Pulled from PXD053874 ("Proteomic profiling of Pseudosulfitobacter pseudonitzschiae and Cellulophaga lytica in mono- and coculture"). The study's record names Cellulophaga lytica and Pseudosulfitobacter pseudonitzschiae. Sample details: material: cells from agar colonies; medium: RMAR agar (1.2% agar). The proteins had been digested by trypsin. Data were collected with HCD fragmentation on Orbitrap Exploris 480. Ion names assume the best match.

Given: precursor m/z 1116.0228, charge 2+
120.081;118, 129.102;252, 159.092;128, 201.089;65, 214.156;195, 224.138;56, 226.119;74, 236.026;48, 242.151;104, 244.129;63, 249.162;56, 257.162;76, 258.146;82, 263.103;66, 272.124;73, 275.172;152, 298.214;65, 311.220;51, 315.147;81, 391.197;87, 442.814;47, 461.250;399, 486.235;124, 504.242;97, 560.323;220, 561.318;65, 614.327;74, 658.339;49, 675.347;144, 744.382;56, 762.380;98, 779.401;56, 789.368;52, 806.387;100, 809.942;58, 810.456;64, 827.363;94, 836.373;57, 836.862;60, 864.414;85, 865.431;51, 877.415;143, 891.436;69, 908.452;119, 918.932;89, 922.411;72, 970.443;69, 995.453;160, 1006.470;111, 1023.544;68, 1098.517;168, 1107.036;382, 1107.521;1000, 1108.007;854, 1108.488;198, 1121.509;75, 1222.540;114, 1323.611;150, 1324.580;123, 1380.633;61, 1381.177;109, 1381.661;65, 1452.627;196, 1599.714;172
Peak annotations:
| m/z | ion |
|---|---|
| 275.172 | y2 +QK |
| 461.250 | y3 +W |
| 560.323 | y4 +V |
| 675.347 | y5 +D |
| 806.387 | y6 +M |
| 877.415 | y7 +A |
| 1006.470 | y8 +E |
| 1121.509 | y9 +D |
| 1222.540 | y10 +T |
| 1323.611 | y11 +T |
| 1452.627 | y12 +E |
| 1599.714 | y13 +F |
| 864.414 | y14(2+) +K |
| 995.453 | y16(2+) +FD |
| 242.151 | b2 +QI |
| 504.242 | b4 +FD |
| 779.401 | b6 +KF |
| 908.452 | b7 +E |
| 836.373 | b14(2+) |
| 129.102 | y1-H2O |
| 257.162 | y2-H2O |
| 258.146 | y2-NH3 |
| 789.368 | y6-NH3 |
| 224.138 | b2-H2O |
| 486.235 | b4-H2O |
| 614.327 | b5-H2O |
| 762.380 | b6-NH3 |
| 891.436 | b7-NH3 |
| 827.363 | b14-H2O(2+) |
| 970.443 | b16-NH3(2+) |
| 214.156 | a2 |
| 1107.036 | parent-H2O(2+) |
| 1107.521 | parent-NH3(2+) |
| 201.089 | int(EA) |
| 244.129 | int(DK) |
| 263.103 | int(FD) |
| 315.147 | int(WQ) |
| 391.197 | int(FDK) |
| 120.081 | imm(F) |
| 159.092 | imm(W) |
Likeliest peptide: QIFDKFETTDEAMDVWQK
Reliability: 0.99
Alternative assignments: none found
Calculated monoisotopic mass: 2230.0252 Da
Error: +2.6 ppm
Share of listed intensity explained: 69%
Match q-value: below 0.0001
From protein: Peptidoglycan glycosyltransferase (Celly_0779, F0RCD4)
Position in protein: 373-390
Protein's organism: Cellulophaga lytica
Order not fixed by the main ion series: Q1-I2, F3-D4, Q17-K18